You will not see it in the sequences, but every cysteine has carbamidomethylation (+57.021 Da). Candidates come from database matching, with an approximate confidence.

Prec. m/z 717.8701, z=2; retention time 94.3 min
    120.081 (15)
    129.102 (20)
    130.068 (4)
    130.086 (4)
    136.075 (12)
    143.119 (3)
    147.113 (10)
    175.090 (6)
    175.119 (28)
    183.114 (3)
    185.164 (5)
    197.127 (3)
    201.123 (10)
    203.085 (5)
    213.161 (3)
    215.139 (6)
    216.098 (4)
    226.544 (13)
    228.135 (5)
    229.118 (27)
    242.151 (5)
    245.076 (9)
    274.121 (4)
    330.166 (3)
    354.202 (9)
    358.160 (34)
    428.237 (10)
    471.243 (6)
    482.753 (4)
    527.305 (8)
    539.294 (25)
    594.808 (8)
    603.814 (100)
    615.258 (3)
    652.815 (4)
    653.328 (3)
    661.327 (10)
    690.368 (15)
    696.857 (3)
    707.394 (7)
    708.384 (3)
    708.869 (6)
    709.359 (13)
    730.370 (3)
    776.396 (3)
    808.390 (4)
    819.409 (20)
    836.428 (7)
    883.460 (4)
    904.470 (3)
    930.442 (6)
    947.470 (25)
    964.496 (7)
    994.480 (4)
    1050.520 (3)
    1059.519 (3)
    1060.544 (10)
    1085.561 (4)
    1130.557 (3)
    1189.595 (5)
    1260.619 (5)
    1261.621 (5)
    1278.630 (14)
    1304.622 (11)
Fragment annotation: y1 +R = 175.119, y5 = 707.394, y5²⁺ = 354.202, y6 +E = 836.428, y7 +Q = 964.496, y7²⁺ = 482.753, y8²⁺ +L = 539.294, y9²⁺ +E = 603.814, y10²⁺ +D = 661.327, b2 +ID = 229.118, b3 +E = 358.160, b4 +L = 471.243, b10 = 1260.619, y3-NH3 = 428.237, y4-NH3 = 527.305, y5-NH3 = 690.368, y6-NH3 = 819.409, y7-NH3 = 947.470, y8-NH3 = 1060.544, y9-NH3 = 1189.595, y9-H2O²⁺ = 594.808, y10-NH3 = 1304.622, y10-NH3²⁺ = 652.815, a2 = 201.123, a3 = 330.166, precursor-H2O²⁺ = 708.869, precursor-NH3²⁺ = 709.359, int LQ = 242.151, int DE = 245.076, imm Y = 136.075, b10+i = 1261.621
Possible sequences:
#1 IDELQEYVNRR (confidence 0.99)
PTMs: none | Molecular formula: C61H99N19O21 | Theoretical neutral mass: 1433.7263 Da | Mass error: -0.4 ppm | Bonds covered: 7 of 10 | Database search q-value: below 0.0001 | Protein's organism: Fervidobacterium pennivorans | Measured neutral mass: 1433.726 Da

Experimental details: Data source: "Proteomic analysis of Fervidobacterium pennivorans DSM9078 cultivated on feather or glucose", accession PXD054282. Organism: Fervidobacterium pennivorans DSM 9078. The sample: strain: DSM 9078; genome: CP003260. Proteolysis: trypsin. What were the spectra measured on? Orbitrap Exploris 480.